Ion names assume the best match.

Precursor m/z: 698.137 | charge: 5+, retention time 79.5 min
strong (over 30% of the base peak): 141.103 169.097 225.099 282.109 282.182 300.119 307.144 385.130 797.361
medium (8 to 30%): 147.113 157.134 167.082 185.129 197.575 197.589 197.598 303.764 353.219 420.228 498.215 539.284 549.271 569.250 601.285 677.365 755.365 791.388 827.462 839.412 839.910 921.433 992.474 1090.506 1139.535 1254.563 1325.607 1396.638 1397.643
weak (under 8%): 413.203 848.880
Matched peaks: 147.113 is y1 +K; 307.144 is y2 +C[Carbamidomethyl]; 420.228 is y3 +I; 549.271 is y4 +E; 677.365 is y5 +K; 921.433 is y7 +ED; 992.474 is y8 +A; 1139.535 is y9 +F; 1254.563 is y10 +D; 1325.607 is y11 +A; 1396.638 is y12 +A; 755.365 is y13 2+ +L; 839.412 is y15 2+ +PA; 225.099 is b2 +SH; 385.130 is b3 +C[Carbamidomethyl]; 498.215 is b4 +I; 569.250 is b5 +A; 797.361 is b7 +EV; 1397.643 is b12; 848.880 is b15 2+ +PSD; 141.103 is internal PA-CO; 157.134 is internal IA-CO; 169.097 is internal PA; 185.129 is internal IA; 282.109 is internal PSD-H2O; 282.182 is internal LPA; 300.119 is internal PSD; 353.219 is internal PALA; 413.203 is internal DLPS; 539.284 is internal PALAAD; 839.910 is y15 2+ M+1
Candidate sequences:
1) SHC[Carbamidomethyl]IAEVKEDDLPSDLPALAADFAEDKEIC[Carbamidomethyl]K	99%
PTMs: carbamidomethylation on C3 and carbamidomethylation on C30
Molecular formula: C149H236N38O54S2
Backbone bonds with an ion: 20 of 30
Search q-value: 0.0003
From protein: Albumin (ALB, P35747)

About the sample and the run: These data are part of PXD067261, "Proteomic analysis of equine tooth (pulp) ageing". Organism: Equus caballus. Label-free proteomics of horse cheek tooth dental pulp to characterise protein changes with ageing and dental disease. Teeth came from mature adult, old healthy and diseased (apical infection) horses, with old healthy teeth as age-matched controls for disease. Sample details: material: dental pulp of cheek tooth; extract: guanidine hydrochloride extract. The protein sample was treated with trypsin for digestion. Which instrument? Q Exactive HF.